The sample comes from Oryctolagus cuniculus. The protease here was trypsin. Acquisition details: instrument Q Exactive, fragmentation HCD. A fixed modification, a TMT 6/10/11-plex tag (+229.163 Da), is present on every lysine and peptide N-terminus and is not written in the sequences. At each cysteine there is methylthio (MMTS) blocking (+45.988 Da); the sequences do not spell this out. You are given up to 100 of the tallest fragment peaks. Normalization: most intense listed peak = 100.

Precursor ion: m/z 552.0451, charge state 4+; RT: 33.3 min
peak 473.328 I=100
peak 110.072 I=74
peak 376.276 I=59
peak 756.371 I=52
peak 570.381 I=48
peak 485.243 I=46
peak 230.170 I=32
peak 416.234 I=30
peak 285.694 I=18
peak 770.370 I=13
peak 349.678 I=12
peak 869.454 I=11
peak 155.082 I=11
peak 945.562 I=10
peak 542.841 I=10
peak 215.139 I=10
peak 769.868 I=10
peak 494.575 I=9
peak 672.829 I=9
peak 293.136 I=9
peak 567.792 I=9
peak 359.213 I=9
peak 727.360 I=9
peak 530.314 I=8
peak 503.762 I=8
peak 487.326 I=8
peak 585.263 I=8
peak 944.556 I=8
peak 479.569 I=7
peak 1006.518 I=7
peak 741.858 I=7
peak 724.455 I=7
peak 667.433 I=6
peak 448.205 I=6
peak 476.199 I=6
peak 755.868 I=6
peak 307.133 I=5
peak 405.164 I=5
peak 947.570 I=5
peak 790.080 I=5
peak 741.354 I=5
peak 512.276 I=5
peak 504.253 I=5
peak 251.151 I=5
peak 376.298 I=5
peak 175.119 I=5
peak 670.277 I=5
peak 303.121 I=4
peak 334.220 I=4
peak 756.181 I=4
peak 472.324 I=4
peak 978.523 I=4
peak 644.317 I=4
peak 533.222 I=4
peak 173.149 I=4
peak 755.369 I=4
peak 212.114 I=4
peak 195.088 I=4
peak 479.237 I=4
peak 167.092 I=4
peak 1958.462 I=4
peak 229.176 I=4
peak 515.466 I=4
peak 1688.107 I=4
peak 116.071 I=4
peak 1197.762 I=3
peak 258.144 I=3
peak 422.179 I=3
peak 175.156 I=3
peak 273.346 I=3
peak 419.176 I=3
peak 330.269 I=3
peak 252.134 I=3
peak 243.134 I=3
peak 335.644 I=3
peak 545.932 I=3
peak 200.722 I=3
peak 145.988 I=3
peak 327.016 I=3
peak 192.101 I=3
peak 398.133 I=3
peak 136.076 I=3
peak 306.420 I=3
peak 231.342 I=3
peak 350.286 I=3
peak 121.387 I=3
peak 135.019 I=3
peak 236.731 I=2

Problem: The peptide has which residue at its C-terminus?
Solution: Lysine (K).

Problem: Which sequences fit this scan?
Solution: EGPQDLHQH(ox)GHGPPPK (confidence 90%)

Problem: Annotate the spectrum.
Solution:
y2 473.328
immonium H 110.072
y1 376.276
b5 756.371
y3 570.381
cleaved tag 230.170
b2 416.234
y3(2+) 285.694
b12(2+)+i 770.370
b6 869.454
internal GP 155.082
b12(2+) 769.868
b11(3+) 494.575
b10(2+) 672.829
b8(2+) 567.792
b1 359.213
b7(2+) 503.762
b7 1006.518
b11(2+)+i 741.858
y5 724.455
y4 667.433
internal HQH(ox)G 476.199
internal H(ox)GHG 405.164
b11(2+) 741.354
internal LH 251.151
y4(2+) 334.220
a7 978.523
b9(2+) 644.317
internal GH 195.088
internal GH-CO 167.092
internal HQH(ox) 419.176
internal GPP 252.134
b13(3+) 545.932

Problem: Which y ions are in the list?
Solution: y1, y2, y3, y4 and y5.

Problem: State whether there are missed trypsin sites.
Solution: No missed sites.

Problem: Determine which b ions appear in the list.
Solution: b1, b2, b5, b6, b7, b8, b9, b10, b11, b12 and b13.